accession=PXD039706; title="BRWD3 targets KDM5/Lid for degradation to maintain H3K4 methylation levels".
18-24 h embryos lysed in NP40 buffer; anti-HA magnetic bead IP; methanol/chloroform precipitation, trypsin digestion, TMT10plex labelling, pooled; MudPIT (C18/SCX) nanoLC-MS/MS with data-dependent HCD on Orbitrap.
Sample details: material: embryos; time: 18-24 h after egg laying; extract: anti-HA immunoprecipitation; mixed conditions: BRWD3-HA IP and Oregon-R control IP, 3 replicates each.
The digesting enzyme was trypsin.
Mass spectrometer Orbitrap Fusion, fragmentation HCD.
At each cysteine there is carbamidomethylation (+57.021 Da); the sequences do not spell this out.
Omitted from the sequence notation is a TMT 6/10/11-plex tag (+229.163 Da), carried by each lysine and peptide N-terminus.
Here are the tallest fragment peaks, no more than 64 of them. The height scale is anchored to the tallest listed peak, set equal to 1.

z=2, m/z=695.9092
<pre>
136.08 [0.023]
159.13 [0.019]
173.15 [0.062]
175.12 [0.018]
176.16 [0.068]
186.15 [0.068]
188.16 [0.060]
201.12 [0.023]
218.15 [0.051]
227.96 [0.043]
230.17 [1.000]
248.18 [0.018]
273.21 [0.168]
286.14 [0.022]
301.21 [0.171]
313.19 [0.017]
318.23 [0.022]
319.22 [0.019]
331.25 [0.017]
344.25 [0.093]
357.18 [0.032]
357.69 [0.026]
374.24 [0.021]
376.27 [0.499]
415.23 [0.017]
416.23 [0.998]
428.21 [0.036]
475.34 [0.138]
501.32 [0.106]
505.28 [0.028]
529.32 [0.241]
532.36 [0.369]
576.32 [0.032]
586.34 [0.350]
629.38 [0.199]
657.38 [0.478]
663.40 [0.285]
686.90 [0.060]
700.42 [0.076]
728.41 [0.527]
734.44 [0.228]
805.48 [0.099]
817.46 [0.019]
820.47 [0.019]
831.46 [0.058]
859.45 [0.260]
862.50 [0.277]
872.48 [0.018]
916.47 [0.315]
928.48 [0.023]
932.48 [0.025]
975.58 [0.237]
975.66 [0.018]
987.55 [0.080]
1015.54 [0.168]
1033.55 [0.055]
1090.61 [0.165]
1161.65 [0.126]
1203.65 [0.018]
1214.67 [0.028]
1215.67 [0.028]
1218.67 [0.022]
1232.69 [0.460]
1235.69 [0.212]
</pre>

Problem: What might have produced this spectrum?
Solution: ADLGAAMGVK
Confidence in the match: 0.99

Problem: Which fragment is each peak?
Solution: [(230.17, "intact tag"), (416.23, "b2"), (728.41, "b6"), (376.27, "y1"), (657.38, "b5"), (532.36, "y3"), (586.34, "b4"), (916.47, "b8"), (663.40, "y4"), (862.50, "y7"), (859.45, "b7"), (529.32, "b3"), (975.58, "y8"), (734.44, "y5"), (629.38, "a5"), (301.21, "b1"), (1015.54, "b9"), (273.21, "a1"), (1090.61, "y9"), (475.34, "y2"), (501.32, "a3"), (805.48, "y6"), (987.55, "a9"), (700.42, "a6"), (686.90, "prec-H2O(2+)"), (831.46, "a7"), (357.18, "internal DLGA"), (286.14, "internal DLG"), (313.19, "internal LGAA")]

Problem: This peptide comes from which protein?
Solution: H/ACA ribonucleoprotein complex subunit 2 (NHP2, Q9V3U2), residues 119 to 128.